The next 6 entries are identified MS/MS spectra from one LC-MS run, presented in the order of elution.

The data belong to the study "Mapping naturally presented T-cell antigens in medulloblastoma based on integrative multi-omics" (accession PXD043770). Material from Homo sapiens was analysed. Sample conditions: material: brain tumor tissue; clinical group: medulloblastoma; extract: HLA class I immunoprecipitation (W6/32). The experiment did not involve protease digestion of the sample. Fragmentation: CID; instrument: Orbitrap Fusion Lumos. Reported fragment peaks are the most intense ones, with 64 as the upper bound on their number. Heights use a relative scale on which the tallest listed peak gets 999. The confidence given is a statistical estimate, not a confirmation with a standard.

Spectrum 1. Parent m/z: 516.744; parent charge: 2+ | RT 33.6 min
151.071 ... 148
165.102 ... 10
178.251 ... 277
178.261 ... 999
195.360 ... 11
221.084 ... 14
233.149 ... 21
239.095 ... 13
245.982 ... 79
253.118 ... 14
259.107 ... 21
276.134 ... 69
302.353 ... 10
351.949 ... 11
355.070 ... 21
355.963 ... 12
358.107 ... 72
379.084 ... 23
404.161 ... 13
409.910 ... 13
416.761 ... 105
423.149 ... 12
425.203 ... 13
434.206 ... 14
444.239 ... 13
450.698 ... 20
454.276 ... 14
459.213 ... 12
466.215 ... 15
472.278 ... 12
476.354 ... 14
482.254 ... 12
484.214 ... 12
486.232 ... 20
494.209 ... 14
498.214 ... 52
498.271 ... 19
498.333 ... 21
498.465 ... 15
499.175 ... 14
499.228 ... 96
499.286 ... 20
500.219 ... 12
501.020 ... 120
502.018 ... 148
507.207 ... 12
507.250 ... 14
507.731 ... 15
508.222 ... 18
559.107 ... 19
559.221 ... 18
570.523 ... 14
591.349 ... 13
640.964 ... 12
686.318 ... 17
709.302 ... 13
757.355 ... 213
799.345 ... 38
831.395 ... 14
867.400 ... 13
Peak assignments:
| m/z | ion |
|---|---|
| 253.118 | y2 +SF |
| 686.318 | y6 |
| 757.355 | y7 +A |
| 276.134 | b2 +FQ |
| 494.209 | b4 +AM(ox) |
| 867.400 | b8 |
| 434.206 | b8^2 |
| 259.107 | b2-NH3 |
| 425.203 | b8-H2O^2 |
| 466.215 | a4 |
Candidate peptides:
1. FQAM(ox)GKTSF (very likely)

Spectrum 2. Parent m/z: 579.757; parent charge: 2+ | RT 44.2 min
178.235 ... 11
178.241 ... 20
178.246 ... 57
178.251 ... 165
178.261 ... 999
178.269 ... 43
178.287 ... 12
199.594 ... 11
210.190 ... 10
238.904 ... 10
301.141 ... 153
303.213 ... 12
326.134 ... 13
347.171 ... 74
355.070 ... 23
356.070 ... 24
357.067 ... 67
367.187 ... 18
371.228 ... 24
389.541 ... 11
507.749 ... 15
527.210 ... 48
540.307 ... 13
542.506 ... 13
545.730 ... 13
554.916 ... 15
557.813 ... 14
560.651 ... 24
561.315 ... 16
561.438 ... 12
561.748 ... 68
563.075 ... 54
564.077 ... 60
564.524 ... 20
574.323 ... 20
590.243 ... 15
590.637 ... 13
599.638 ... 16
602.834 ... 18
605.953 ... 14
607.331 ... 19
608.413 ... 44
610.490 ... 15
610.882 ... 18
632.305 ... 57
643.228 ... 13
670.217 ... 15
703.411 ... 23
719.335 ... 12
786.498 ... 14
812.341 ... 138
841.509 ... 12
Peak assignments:
| m/z | ion |
|---|---|
| 326.134 | y3 +SGY |
| 527.210 | y6 +SGG |
| 812.341 | y9 +PST |
| 347.171 | b3 +AQF |
| 632.305 | b6 +PST |
| 719.335 | b7 +S |
Candidate peptides:
1. AQFPSTSGGSGY (very likely)

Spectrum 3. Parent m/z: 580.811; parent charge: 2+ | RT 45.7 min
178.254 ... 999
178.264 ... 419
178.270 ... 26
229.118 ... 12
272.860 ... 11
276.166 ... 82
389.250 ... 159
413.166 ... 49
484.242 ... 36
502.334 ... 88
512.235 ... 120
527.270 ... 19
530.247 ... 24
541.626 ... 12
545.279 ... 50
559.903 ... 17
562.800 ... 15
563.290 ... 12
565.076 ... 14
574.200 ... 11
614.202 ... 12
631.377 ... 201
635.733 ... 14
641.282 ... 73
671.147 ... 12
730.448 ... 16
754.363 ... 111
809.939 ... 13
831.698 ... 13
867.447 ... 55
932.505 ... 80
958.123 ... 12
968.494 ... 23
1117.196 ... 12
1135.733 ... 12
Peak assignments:
| m/z | ion |
|---|---|
| 276.166 | y2 +TR |
| 389.250 | y3 +I |
| 502.334 | y4 +I |
| 631.377 | y5 +E |
| 730.448 | y6 +V |
| 932.505 | y8 +SD |
| 229.118 | b2 +EV |
| 530.247 | b5 +SDV |
| 413.166 | b4-H2O |
| 512.235 | b5-H2O |
| 641.282 | b6-H2O |
| 754.363 | b7-H2O |
| 867.447 | b8-H2O |
| 968.494 | b9-H2O |
Candidate peptides:
1. EVSDVEIITR (near certain)

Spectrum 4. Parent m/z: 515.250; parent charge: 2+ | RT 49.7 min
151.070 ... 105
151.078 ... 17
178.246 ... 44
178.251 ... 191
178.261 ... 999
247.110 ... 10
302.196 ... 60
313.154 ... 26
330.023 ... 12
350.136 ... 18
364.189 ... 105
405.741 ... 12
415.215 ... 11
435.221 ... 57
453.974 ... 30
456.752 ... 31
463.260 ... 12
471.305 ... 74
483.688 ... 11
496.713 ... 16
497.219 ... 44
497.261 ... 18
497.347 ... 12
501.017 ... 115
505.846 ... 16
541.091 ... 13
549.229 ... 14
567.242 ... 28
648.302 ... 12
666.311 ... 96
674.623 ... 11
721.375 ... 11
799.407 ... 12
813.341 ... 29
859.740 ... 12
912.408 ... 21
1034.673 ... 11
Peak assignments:
| m/z | ion |
|---|---|
| 364.189 | y3 +M(ox)VV |
| 463.260 | y4 +V |
| 567.242 | b5 |
| 666.311 | b6 +V |
| 813.341 | b7 +M(ox) |
| 912.408 | b8 +V |
| 549.229 | b5-H2O |
| 648.302 | b6-H2O |
Candidate peptides:
1. TSNTYVM(ox)VV (very likely)

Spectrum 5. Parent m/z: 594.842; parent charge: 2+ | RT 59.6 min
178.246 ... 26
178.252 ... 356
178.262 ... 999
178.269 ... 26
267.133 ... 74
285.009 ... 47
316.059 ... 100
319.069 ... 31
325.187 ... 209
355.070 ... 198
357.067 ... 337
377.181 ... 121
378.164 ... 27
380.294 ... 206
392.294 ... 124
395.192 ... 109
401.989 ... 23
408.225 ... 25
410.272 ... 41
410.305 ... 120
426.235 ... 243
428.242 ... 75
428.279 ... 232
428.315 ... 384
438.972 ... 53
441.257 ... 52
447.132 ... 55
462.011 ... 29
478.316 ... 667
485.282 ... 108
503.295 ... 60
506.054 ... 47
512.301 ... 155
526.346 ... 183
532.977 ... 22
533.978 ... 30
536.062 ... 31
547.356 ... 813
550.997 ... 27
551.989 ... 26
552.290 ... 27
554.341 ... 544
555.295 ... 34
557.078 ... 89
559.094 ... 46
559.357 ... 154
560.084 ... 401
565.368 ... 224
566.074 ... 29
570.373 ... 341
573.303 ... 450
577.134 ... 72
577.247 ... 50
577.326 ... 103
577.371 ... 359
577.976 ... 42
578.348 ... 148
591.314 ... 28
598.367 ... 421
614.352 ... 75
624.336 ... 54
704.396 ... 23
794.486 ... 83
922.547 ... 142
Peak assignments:
| m/z | ion |
|---|---|
| 267.133 | y2 +TF |
| 395.192 | y3 +Q |
| 591.314 | y5 +PV |
| 704.396 | y6 +I |
| 485.282 | b4 |
| 598.367 | b5 +I |
| 794.486 | b7 +PV |
| 922.547 | b8 +Q |
| 512.301 | b9^2 +T |
| 377.181 | y3-H2O |
| 378.164 | y3-NH3 |
| 573.303 | y5-H2O |
| 503.295 | b9-H2O^2 |
| 570.373 | a5 |
Candidate peptides:
1. NRITIPVQTF (near certain)

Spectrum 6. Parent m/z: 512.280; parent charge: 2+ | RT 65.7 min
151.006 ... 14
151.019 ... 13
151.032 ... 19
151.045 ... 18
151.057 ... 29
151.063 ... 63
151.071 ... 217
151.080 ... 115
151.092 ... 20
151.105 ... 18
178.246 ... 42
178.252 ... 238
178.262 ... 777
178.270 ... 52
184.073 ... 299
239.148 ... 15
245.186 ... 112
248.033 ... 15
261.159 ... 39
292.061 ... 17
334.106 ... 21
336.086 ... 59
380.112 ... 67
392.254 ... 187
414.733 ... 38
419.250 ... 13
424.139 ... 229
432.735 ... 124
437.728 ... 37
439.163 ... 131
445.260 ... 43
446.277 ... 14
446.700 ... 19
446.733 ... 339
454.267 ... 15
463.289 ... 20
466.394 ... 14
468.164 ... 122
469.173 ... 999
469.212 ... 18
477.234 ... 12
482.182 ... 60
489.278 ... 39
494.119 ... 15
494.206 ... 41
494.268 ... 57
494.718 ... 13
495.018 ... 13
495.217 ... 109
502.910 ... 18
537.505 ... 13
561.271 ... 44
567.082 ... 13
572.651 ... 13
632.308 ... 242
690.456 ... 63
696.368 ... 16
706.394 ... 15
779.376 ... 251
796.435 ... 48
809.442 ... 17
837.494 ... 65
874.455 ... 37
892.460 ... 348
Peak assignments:
| m/z | ion |
|---|---|
| 245.186 | y2 +LI |
| 392.254 | y3 +F |
| 463.289 | y4 +A |
| 690.456 | y6 +KV |
| 837.494 | y7 +M(ox) |
| 419.250 | y7^2 |
| 334.106 | b3 +DAM(ox) |
| 561.271 | b5 +KV |
| 632.308 | b6 +A |
| 779.376 | b7 +F |
| 892.460 | b8 +L |
| 446.733 | b8^2 |
| 874.455 | b8-H2O |
| 437.728 | b8-H2O^2 |
| 446.277 | internal-KVAF |
Candidate peptides:
1. DAM(ox)KVAFLI (near certain)